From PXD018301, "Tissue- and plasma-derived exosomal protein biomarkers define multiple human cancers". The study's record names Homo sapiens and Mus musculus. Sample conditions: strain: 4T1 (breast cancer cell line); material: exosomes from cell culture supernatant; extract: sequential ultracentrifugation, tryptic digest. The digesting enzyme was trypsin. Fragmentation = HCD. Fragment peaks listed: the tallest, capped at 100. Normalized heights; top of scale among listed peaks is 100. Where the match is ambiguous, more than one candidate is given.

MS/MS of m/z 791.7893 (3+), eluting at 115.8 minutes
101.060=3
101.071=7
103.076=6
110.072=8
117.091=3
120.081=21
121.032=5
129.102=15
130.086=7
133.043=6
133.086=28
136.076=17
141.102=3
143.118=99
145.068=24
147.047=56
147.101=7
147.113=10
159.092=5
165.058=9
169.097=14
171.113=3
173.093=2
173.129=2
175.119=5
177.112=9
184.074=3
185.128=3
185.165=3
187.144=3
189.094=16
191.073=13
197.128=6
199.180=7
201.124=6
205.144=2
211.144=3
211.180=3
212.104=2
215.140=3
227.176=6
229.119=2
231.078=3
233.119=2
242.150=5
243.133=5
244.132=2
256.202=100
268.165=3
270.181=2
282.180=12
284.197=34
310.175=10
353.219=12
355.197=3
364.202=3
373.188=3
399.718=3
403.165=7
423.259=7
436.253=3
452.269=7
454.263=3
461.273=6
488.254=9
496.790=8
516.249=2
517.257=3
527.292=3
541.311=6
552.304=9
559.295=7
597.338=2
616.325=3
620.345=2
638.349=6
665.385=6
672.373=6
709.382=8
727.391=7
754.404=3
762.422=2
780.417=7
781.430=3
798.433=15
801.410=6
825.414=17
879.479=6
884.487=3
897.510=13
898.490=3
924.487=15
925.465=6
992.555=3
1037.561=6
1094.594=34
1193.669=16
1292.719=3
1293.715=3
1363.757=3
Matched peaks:
129.102  y(1)-H2O
130.086  y(1)-NH3
133.043  immonium C(cam)
136.076  immonium Y
141.102  int PA-CO
143.118  a(1)
147.113  y(1)
169.097  int PA
171.113  b(1)
173.093  int AT
185.128  int AI
211.144  int IP
215.140  int LE-CO
242.150  int AAV
243.133  int LE
256.202  a(2)
270.181  int AVV
282.180  int IPA
284.197  b(2)
310.175  y(2)
353.219  int PAIA
373.188  int LVC[Carbamidomethyl]
403.165  int C[Carbamidomethyl]LE
423.259  y(3)
454.263  int PAIAT
516.249  int C[Carbamidomethyl]LEL
552.304  y(4)
597.338  y(10)++
638.349  y(11)-NH3++
665.385  y(5)
709.382  y(13)-NH3++
825.414  y(6)
924.487  y(7)
1037.561  y(8)
1094.594  y(9)
1193.669  y(10)
1292.719  y(11)
1293.715  y(11) iso1
1363.757  y(12)
First choice: [Carbamidomethyl]-IIPAIATTTAAVVGLVC[Carbamidomethyl]LELYK, 85% or another sequence or form, 15%
Molecular formula: C109H185N25O31S; Theoretical neutral mass: 2372.3389 Da; Backbone bonds with an ion: 14 of 21; Precursor neutral mass: 2372.346 Da